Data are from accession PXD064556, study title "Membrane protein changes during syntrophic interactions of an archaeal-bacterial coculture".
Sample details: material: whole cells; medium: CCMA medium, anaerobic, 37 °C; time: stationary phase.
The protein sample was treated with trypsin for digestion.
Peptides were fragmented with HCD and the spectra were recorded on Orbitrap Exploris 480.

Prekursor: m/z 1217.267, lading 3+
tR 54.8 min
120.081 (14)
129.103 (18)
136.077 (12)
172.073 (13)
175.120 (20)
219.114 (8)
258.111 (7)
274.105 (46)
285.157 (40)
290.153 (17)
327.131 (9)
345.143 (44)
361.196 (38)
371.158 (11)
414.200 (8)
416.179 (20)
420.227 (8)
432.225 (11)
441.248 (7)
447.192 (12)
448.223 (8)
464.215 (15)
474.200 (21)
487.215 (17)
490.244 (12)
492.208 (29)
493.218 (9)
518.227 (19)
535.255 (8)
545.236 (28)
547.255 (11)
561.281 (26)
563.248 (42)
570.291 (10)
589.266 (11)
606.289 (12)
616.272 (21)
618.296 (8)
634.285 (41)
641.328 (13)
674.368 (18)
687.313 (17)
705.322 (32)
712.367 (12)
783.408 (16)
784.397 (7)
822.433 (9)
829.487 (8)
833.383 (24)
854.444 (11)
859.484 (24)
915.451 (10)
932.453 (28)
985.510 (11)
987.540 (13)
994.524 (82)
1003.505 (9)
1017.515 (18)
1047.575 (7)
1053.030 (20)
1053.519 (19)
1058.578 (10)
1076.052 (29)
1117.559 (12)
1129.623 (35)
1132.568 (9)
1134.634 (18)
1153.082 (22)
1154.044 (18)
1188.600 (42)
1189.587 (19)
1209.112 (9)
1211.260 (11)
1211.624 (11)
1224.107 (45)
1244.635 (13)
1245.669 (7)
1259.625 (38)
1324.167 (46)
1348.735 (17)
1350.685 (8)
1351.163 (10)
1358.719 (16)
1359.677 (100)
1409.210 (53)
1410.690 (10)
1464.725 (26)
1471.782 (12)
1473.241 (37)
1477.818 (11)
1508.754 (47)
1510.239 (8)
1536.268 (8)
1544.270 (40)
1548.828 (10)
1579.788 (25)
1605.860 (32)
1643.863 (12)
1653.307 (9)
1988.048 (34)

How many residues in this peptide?
It has 37 residues.

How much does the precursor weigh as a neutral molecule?
Neutral mass = 3 × (m/z − 1.00728) = 3648.779 Da.

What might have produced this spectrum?
SDAAFAAAQVAEAAAAEAGFADTALNDAAQGKIAEWR
Chance of being right: 99%

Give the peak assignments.
imm. F: 120.081
y1: 175.120
int AF: 219.114
int DAA: 258.111
b3: 274.105
int AAF: 290.153
b4-H2O: 327.131
b4: 345.143
y2: 361.196
int ALND: 414.200
a5: 464.215
b5-H2O: 474.200
y3: 490.244
b5: 492.208
a6: 535.255
b6-H2O: 545.236
y4: 561.281
b6: 563.248
a7: 606.289
b7-H2O: 616.272
b7: 634.285
y5: 674.368
b8-H2O: 687.313
b8: 705.322
y15²⁺: 822.433
b9: 833.383
y7: 859.484
b10: 932.453
y8: 987.540
b11: 1003.505
y19²⁺: 1017.515
y20²⁺: 1053.030
y9: 1058.578
y21²⁺: 1117.559
y10: 1129.623
y22²⁺: 1153.082
y23²⁺: 1188.600
prec-H2O³⁺: 1211.260
y24²⁺: 1224.107
y11: 1244.635
y25²⁺: 1259.625
y26²⁺: 1324.167
y27-NH3²⁺: 1351.163
y27²⁺: 1359.677
y28²⁺: 1409.210
y29-NH3²⁺: 1464.725
y13: 1471.782
y29²⁺: 1473.241
y30²⁺: 1508.754
b33-H2O²⁺: 1536.268
y31²⁺: 1544.270
y32²⁺: 1579.788
y15: 1643.863
y33²⁺: 1653.307
Apparently also in the isolation window: GNLYPDGLGAETLSFALLEEVAR (2+), giving b2 172.073, b3 285.157, b4 448.223, y7 829.487, y14 1548.828, y15 1605.860, y19 1988.048